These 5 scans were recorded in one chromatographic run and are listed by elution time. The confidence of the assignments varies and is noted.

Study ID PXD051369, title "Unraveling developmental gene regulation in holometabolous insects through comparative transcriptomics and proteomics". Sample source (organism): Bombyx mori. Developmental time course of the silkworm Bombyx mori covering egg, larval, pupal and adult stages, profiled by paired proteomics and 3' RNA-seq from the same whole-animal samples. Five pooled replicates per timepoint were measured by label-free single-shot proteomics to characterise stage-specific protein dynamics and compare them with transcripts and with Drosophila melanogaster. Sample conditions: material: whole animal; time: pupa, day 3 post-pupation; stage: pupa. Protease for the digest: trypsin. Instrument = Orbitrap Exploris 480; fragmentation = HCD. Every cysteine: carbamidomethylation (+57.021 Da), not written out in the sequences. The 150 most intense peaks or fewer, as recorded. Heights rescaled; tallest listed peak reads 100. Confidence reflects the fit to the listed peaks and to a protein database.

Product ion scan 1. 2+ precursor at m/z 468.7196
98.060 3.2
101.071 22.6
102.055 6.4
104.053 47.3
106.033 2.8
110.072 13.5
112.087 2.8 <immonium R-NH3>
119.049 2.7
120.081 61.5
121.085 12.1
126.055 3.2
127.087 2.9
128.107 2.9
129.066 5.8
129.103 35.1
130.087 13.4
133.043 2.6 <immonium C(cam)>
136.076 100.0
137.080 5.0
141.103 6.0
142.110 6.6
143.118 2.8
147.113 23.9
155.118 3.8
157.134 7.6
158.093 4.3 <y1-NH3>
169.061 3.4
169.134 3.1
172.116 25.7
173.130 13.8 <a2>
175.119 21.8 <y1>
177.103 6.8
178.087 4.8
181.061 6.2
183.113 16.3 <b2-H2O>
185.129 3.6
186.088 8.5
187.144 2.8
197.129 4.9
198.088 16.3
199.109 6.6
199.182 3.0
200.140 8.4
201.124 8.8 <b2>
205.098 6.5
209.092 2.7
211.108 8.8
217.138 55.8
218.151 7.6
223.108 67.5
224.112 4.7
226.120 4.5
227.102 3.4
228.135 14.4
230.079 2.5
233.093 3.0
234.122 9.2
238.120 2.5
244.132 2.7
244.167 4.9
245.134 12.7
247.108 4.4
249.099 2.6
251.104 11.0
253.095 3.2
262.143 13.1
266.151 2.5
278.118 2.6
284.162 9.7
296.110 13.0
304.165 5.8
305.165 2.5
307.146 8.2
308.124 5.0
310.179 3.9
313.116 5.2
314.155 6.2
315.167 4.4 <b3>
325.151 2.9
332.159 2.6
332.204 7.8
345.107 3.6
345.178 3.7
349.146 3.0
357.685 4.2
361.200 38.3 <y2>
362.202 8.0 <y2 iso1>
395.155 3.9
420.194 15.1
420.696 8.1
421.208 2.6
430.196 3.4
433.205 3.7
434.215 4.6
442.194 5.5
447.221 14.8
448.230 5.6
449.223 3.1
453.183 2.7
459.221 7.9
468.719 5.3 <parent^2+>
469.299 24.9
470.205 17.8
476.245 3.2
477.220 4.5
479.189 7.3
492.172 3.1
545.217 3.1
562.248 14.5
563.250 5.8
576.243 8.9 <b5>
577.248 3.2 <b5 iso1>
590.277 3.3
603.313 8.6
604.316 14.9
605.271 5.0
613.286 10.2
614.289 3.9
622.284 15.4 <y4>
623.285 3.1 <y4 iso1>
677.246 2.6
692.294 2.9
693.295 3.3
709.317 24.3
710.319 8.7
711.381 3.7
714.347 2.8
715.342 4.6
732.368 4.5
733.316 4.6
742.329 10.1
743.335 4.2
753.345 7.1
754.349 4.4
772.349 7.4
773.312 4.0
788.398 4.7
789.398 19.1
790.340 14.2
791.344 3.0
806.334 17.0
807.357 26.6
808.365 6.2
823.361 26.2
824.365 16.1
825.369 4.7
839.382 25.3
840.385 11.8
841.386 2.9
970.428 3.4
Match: TVNCTWR
Estimated confidence: 25%
Other contenders: other (confidence 75%)
Looks chimeric with: INFDDNAK [z=2] - y1 147.113, y2 218.151, b2 228.135, y4 447.221, y5 562.248, y6 709.317, b7 790.340, y7 823.361

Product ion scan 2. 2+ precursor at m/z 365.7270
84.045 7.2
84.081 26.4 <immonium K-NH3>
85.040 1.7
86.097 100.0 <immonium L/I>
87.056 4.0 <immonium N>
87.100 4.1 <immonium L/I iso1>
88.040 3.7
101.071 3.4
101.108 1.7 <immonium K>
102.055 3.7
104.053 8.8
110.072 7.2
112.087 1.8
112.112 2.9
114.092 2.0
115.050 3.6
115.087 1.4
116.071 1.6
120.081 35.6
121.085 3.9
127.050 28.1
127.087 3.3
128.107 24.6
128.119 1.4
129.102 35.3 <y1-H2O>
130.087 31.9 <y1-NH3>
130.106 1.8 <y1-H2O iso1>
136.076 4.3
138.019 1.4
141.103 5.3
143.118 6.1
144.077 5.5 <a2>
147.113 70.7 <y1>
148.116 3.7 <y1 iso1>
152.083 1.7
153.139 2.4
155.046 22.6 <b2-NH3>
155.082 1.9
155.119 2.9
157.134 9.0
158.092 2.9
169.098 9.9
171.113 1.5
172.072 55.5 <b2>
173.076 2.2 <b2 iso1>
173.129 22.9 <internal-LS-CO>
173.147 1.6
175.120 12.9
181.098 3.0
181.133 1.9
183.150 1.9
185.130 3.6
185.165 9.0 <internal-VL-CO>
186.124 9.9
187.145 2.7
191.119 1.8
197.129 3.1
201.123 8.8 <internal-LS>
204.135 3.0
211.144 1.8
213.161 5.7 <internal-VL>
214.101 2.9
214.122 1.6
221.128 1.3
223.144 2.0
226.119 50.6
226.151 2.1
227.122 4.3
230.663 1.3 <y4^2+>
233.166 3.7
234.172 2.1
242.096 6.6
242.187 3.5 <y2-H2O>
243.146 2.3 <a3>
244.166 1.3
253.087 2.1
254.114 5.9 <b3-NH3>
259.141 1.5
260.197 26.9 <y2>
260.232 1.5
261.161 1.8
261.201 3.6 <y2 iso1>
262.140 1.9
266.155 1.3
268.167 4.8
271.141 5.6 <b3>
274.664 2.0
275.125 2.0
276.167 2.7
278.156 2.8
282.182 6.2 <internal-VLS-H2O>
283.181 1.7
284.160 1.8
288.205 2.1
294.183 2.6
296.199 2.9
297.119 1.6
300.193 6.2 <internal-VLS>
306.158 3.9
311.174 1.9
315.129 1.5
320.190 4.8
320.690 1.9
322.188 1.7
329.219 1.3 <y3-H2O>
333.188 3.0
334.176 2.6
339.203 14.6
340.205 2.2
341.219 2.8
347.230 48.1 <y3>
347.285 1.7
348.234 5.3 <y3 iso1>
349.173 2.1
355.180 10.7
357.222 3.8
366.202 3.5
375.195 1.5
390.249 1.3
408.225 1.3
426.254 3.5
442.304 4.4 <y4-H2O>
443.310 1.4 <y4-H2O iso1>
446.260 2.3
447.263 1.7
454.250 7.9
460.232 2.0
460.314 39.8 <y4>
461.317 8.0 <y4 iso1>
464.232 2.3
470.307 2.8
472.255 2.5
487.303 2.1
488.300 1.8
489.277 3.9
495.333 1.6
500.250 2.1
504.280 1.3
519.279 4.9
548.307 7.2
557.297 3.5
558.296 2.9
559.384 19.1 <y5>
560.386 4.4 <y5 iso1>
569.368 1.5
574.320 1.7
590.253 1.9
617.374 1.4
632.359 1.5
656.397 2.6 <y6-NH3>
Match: GNVLSIK
Estimated confidence: 75%
Other contenders: other (confidence 25%)

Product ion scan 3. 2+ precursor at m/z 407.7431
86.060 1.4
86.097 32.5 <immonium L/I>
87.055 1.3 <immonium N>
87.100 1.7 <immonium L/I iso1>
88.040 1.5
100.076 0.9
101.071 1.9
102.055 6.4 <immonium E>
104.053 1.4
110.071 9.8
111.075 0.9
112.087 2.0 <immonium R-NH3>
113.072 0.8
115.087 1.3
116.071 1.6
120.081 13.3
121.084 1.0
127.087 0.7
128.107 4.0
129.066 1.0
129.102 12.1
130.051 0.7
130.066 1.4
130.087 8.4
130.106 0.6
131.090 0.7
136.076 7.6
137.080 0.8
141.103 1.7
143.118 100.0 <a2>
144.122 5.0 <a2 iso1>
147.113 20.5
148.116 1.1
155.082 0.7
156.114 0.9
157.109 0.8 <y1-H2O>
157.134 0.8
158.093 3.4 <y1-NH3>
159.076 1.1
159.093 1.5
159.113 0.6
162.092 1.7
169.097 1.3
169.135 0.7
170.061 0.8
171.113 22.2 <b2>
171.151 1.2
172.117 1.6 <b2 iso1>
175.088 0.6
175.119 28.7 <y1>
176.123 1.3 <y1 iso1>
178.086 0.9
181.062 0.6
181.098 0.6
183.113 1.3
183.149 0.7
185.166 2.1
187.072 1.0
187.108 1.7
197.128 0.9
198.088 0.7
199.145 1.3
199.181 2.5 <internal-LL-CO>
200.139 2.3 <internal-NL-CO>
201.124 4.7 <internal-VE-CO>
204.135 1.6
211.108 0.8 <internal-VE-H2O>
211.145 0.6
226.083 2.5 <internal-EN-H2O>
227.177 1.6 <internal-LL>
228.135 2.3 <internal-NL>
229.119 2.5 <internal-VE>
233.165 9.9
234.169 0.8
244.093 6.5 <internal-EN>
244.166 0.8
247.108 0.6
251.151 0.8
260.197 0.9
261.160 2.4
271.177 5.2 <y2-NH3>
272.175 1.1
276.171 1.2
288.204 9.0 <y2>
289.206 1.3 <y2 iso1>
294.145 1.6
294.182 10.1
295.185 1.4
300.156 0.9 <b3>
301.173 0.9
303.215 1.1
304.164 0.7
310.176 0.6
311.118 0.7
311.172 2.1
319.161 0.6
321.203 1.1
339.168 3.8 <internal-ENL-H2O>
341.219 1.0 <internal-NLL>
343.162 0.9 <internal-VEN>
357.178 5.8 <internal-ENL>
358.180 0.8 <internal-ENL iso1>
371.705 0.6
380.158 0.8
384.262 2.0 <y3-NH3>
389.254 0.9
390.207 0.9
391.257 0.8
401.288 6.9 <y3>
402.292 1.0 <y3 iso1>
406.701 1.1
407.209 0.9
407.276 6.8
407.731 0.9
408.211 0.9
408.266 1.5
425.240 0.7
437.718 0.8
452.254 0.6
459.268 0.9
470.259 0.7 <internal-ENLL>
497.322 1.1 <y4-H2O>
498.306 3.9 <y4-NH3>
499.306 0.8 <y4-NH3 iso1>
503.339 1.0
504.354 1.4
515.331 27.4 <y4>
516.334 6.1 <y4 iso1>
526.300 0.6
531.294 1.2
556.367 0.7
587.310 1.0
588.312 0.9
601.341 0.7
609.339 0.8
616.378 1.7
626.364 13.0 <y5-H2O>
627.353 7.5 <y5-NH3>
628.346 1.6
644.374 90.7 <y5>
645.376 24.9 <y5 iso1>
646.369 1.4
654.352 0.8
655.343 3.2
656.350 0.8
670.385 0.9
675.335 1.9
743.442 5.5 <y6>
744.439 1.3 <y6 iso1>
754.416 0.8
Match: AVENLLR
Estimated confidence: 95%
Theoretical neutral mass: 813.4709 Da
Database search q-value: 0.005

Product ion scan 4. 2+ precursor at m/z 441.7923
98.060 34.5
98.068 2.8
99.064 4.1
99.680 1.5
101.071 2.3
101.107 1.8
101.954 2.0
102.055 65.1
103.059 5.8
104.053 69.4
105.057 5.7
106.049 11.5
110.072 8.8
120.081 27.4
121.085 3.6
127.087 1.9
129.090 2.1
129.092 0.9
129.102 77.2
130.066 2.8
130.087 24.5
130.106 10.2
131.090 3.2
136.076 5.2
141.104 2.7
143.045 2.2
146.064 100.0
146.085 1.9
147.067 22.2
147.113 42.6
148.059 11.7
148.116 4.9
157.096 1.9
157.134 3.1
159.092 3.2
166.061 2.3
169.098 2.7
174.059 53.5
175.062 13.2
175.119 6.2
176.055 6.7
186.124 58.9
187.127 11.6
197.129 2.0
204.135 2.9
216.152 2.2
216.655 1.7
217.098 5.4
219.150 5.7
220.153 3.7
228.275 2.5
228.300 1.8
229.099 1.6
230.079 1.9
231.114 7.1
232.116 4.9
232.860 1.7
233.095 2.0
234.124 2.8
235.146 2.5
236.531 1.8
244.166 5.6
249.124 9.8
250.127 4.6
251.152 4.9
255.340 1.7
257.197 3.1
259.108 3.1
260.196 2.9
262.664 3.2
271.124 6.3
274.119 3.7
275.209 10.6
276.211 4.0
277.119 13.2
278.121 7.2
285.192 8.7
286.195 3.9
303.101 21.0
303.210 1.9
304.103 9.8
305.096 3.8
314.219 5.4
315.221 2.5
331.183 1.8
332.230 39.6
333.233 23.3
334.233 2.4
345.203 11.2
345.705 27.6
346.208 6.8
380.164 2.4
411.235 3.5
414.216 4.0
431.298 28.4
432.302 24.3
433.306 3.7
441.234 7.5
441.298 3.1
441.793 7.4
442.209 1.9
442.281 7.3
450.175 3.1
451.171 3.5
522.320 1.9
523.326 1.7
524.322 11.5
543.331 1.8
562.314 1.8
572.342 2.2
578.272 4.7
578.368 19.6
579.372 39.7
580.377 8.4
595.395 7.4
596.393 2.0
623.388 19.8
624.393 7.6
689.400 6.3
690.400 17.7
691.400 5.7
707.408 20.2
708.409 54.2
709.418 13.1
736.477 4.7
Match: unknown

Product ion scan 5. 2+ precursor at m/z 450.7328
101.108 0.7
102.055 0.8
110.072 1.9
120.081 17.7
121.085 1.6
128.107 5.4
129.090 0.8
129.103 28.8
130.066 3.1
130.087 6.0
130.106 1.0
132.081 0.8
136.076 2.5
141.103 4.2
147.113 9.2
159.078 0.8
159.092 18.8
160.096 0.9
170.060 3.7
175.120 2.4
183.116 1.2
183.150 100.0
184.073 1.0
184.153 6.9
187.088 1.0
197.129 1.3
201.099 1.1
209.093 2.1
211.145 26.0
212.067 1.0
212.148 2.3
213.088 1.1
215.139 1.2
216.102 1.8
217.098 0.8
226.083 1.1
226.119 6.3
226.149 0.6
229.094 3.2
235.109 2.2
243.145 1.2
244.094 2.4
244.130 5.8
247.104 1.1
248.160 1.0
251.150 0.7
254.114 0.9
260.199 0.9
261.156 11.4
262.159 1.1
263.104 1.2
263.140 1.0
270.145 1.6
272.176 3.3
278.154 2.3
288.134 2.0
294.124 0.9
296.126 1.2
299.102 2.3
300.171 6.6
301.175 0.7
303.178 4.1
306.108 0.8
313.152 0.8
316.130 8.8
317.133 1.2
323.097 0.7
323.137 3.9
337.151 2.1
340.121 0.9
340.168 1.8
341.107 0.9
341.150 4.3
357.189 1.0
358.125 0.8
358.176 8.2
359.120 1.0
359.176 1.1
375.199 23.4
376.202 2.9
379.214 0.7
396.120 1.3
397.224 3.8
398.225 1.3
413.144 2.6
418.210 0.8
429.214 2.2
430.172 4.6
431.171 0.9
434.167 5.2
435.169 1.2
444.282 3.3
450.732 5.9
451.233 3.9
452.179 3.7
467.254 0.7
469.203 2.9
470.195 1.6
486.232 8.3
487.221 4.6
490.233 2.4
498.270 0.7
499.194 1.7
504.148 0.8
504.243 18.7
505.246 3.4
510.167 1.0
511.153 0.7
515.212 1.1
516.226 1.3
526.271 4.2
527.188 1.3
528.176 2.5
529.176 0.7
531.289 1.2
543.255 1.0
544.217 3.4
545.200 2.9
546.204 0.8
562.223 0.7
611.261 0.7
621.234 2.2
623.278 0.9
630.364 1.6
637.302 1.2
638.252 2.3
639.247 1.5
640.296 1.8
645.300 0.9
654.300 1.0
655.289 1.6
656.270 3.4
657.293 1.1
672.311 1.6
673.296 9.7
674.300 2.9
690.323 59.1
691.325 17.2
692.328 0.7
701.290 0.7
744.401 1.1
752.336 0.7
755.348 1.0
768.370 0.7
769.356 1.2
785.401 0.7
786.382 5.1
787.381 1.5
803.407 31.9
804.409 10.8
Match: no peptide assigned